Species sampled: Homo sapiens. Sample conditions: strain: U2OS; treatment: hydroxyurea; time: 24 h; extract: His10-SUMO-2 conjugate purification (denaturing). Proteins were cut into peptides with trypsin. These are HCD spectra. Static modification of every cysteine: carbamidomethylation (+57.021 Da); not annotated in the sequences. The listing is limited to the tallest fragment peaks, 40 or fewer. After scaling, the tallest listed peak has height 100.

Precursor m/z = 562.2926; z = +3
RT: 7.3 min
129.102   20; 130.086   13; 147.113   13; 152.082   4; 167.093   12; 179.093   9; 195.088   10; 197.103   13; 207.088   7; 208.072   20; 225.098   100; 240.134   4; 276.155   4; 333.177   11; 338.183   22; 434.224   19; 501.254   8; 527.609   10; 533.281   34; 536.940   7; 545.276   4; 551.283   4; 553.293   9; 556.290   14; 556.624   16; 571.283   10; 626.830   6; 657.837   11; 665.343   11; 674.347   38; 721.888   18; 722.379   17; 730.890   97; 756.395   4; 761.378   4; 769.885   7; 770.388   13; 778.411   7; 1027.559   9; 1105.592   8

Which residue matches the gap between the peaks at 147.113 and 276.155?
Observed difference: 129.042. Matching residue: glutamate (E). Residue mass: 129.043.

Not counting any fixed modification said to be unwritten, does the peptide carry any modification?
No, nothing to report.

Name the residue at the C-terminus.
K, that is, lysine.

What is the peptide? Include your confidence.
SHLNQHQRIHTGEK
Confidence: 99%
Other possibilities: none close

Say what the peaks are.
y1-H2O: 129.10
y1-NH3: 130.09
y1: 147.11
y3++: 167.09
a2: 197.10
b2-H2O: 207.09
b2: 225.10
y2: 276.16
y3: 333.18
b3: 338.18
y4: 434.22
b8++: 501.25
y13+++: 533.28
y9++: 553.29
precursor-H2O+++: 556.29
precursor-H2O+++ 13C: 556.62
y5: 571.28
y11-H2O++: 665.34
y11++: 674.35
y12-H2O++: 721.89
y12-NH3++: 722.38
y12++: 730.89
b13++: 769.89
b13++ 13C: 770.39
y9: 1105.59